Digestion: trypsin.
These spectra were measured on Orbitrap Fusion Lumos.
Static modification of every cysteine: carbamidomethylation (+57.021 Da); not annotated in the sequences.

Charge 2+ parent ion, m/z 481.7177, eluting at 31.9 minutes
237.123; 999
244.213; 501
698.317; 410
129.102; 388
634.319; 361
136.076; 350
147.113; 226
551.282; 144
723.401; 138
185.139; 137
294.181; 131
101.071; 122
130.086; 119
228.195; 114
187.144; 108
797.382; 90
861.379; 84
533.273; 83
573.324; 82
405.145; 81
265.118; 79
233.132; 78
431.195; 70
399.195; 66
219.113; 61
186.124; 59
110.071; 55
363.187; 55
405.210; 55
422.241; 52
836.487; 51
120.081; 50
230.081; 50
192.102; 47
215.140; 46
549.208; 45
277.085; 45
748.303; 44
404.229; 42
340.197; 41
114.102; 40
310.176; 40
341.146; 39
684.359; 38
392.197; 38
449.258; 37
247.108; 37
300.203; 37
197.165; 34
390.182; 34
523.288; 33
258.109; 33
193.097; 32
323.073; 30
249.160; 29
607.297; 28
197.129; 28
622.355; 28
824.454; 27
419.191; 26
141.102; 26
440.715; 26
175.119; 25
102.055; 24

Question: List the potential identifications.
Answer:
1. TYM[Oxidation]EQFK (confident, 99%)

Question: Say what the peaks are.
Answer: 101.071 is imm Q, 102.055 is imm E, 120.081 is imm F, 129.102 is y(1)-H2O, 130.086 is y(1)-NH3, 136.076 is imm Y, 147.113 is y(1), 237.123 is a(2), 247.108 is b(2)-H2O, 258.109 is internal-EQ, 265.118 is b(2), 277.085 is internal-M[Oxidation]E, 294.181 is y(2), 341.146 is y(5)-NH3++, 399.195 is y(6)-CH4SO++, 404.229 is y(3)-H2O, 405.145 is internal-M[Oxidation]EQ, 405.210 is y(3)-NH3, 422.241 is y(3), 431.195 is y(6)++, 533.273 is y(4)-H2O, 551.282 is y(4), 634.319 is y(5)-CH4SO, 698.317 is y(5), 797.382 is y(6)-CH4SO, 861.379 is y(6)

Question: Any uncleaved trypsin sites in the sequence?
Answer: The peptide contains none.

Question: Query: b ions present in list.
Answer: b2.

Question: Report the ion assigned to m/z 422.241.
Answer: The ion at m/z 422.241 is y(3), corresponding to the last 3 residues (QFK), charge 1+.

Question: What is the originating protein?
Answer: SH3 domain protein (EHI_187770, C4M9I2), residues 118 to 124.